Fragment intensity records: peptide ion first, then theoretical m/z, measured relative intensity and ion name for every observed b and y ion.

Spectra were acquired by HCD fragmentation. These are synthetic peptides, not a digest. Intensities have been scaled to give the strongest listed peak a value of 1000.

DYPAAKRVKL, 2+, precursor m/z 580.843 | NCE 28
mz 260.197 | intensity 10 | id y2
mz 279.098 | intensity 50 | id b2
mz 376.150 | intensity 20 | id b3
mz 393.271 | intensity 10 | id y7^2
mz 441.798 | intensity 1000 | id y8^2
mz 515.296 | intensity 90 | id b9^2
mz 515.366 | intensity 10 | id y4
mz 523.329 | intensity 260 | id y9^2
mz 643.461 | intensity 30 | id y5
mz 714.498 | intensity 50 | id y6
mz 785.536 | intensity 50 | id y7
mz 882.588 | intensity 160 | id y8

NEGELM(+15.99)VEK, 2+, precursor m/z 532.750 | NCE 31
mz 147.113 | intensity 110 | id y1
mz 244.093 | intensity 350 | id b2
mz 276.155 | intensity 90 | id y2
mz 301.114 | intensity 50 | id b3
mz 375.224 | intensity 130 | id y3
mz 430.157 | intensity 30 | id b4
mz 522.259 | intensity 210 | id y4
mz 635.343 | intensity 280 | id y5
mz 764.386 | intensity 120 | id y6
mz 821.407 | intensity 1000 | id y7
mz 950.450 | intensity 70 | id y8

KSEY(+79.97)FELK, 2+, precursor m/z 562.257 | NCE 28
mz 147.113 | intensity 350 | id y1
mz 216.134 | intensity 40 | id b2
mz 260.197 | intensity 480 | id y2
mz 345.177 | intensity 20 | id b3
mz 389.239 | intensity 40 | id y3
mz 498.210 | intensity 10 | id y7^2
mz 536.308 | intensity 80 | id y4
mz 588.207 | intensity 50 | id b4
mz 735.275 | intensity 80 | id b5
mz 779.338 | intensity 110 | id y5
mz 864.318 | intensity 450 | id b6
mz 908.380 | intensity 190 | id y6
mz 977.402 | intensity 390 | id b7
mz 995.412 | intensity 1000 | id y7

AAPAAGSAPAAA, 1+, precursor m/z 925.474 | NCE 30
mz 232.129 | intensity 50 | id y3
mz 240.134 | intensity 580 | id b3
mz 311.171 | intensity 340 | id b4
mz 329.182 | intensity 1000 | id y4
mz 382.208 | intensity 270 | id b5
mz 400.219 | intensity 210 | id y5
mz 439.230 | intensity 160 | id b6
mz 526.262 | intensity 540 | id b7
mz 544.273 | intensity 50 | id y7
mz 597.299 | intensity 480 | id b8
mz 615.310 | intensity 40 | id y8
mz 694.352 | intensity 80 | id b9
mz 765.389 | intensity 120 | id b10
mz 783.400 | intensity 360 | id y10
mz 836.426 | intensity 130 | id b11

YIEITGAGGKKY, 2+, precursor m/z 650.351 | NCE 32
mz 182.081 | intensity 150 | id y1
mz 277.155 | intensity 640 | id b2
mz 310.176 | intensity 120 | id y2
mz 406.197 | intensity 480 | id b3
mz 512.277 | intensity 100 | id y10^2
mz 552.314 | intensity 120 | id y5
mz 568.819 | intensity 80 | id y11^2
mz 623.351 | intensity 60 | id y6
mz 680.373 | intensity 380 | id y7
mz 781.420 | intensity 720 | id y8
mz 894.504 | intensity 490 | id y9
mz 1023.547 | intensity 1000 | id y10
mz 1136.631 | intensity 80 | id y11

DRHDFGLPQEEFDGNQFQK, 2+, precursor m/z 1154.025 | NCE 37
mz 147.113 | intensity 140 | id y1
mz 272.135 | intensity 200 | id b2
mz 275.171 | intensity 80 | id y2
mz 409.194 | intensity 130 | id b3
mz 422.240 | intensity 230 | id y3
mz 524.221 | intensity 710 | id b4
mz 598.278 | intensity 150 | id b10^2
mz 662.799 | intensity 90 | id b11^2
mz 664.341 | intensity 60 | id y5
mz 671.290 | intensity 120 | id b5
mz 721.363 | intensity 240 | id y6
mz 728.311 | intensity 340 | id b6
mz 841.395 | intensity 1000 | id b7
mz 1066.506 | intensity 150 | id b9
mz 1195.549 | intensity 150 | id b10
mz 1324.592 | intensity 180 | id b11
mz 1471.660 | intensity 100 | id b12
mz 1586.687 | intensity 210 | id b13

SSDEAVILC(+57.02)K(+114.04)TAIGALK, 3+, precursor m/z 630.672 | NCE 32
mz 147.113 | intensity 330 | id y1
mz 175.071 | intensity 600 | id b2
mz 260.197 | intensity 280 | id y2
mz 290.098 | intensity 340 | id b3
mz 331.234 | intensity 90 | id y3
mz 388.255 | intensity 750 | id y4
mz 419.141 | intensity 160 | id b4
mz 458.285 | intensity 100 | id y8^2
mz 490.178 | intensity 270 | id b5
mz 501.340 | intensity 320 | id y5
mz 538.300 | intensity 680 | id y9^2
mz 572.377 | intensity 400 | id y6
mz 589.246 | intensity 200 | id b6
mz 594.842 | intensity 820 | id y10^2
mz 651.384 | intensity 470 | id y11^2
mz 673.424 | intensity 770 | id y7
mz 700.918 | intensity 250 | id y12^2
mz 702.330 | intensity 80 | id b7
mz 736.437 | intensity 130 | id y13^2
mz 800.958 | intensity 70 | id y14^2
mz 858.472 | intensity 120 | id y15^2
mz 915.562 | intensity 570 | id y8
mz 1075.593 | intensity 1000 | id y9
mz 1188.677 | intensity 920 | id y10
mz 1301.761 | intensity 470 | id y11
mz 1400.829 | intensity 40 | id y12

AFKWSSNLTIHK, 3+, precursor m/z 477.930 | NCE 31
mz 147.113 | intensity 220 | id y1
mz 219.113 | intensity 1000 | id b2
mz 249.655 | intensity 60 | id y4^2
mz 284.172 | intensity 690 | id y2
mz 306.197 | intensity 50 | id y5^2
mz 347.208 | intensity 30 | id b3
mz 363.219 | intensity 30 | id y6^2
mz 397.256 | intensity 280 | id y3
mz 406.735 | intensity 20 | id y7^2
mz 411.201 | intensity 50 | id b7^2
mz 450.251 | intensity 40 | id y8^2
mz 498.303 | intensity 770 | id y4
mz 533.287 | intensity 110 | id b4
mz 543.291 | intensity 120 | id y9^2
mz 607.338 | intensity 390 | id y10^2
mz 611.388 | intensity 320 | id y5
mz 620.319 | intensity 90 | id b5
mz 680.872 | intensity 110 | id y11^2
mz 707.351 | intensity 80 | id b6
mz 725.430 | intensity 130 | id y6
mz 812.462 | intensity 110 | id y7
mz 821.394 | intensity 190 | id b7
mz 899.495 | intensity 250 | id y8
mz 934.478 | intensity 20 | id b8
mz 1085.574 | intensity 200 | id y9

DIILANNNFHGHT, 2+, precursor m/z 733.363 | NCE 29
mz 120.066 | intensity 30 | id y1
mz 229.118 | intensity 1000 | id b2
mz 257.124 | intensity 60 | id y2
mz 314.146 | intensity 110 | id y3
mz 342.202 | intensity 930 | id b3
mz 451.205 | intensity 210 | id y4
mz 455.286 | intensity 190 | id b4
mz 506.223 | intensity 160 | id y9^2
mz 526.324 | intensity 50 | id b5
mz 562.765 | intensity 280 | id y10^2
mz 598.273 | intensity 80 | id y5
mz 619.307 | intensity 250 | id y11^2
mz 673.834 | intensity 50 | id b12^2
mz 712.316 | intensity 90 | id y6
mz 826.359 | intensity 140 | id y7
mz 940.402 | intensity 440 | id y8
mz 1011.439 | intensity 760 | id y9
mz 1124.523 | intensity 660 | id y10
mz 1237.607 | intensity 150 | id y11

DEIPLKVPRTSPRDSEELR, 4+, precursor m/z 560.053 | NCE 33
mz 175.119 | intensity 20 | id y1
mz 245.077 | intensity 220 | id b2
mz 288.203 | intensity 60 | id y2
mz 557.304 | intensity 40 | id y14^3
mz 594.999 | intensity 60 | id y15^3
mz 627.350 | intensity 1000 | id y16^3
mz 665.044 | intensity 90 | id y17^3

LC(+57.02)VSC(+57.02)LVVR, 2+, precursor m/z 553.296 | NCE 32
mz 175.119 | intensity 110 | id y1
mz 274.122 | intensity 490 | id b2
mz 274.187 | intensity 60 | id y2
mz 373.190 | intensity 50 | id b3
mz 373.256 | intensity 60 | id y3
mz 460.222 | intensity 40 | id b4
mz 486.340 | intensity 70 | id y4
mz 496.754 | intensity 210 | id y8^2
mz 646.370 | intensity 140 | id y5
mz 733.403 | intensity 860 | id y6
mz 832.471 | intensity 1000 | id y7
mz 992.502 | intensity 190 | id y8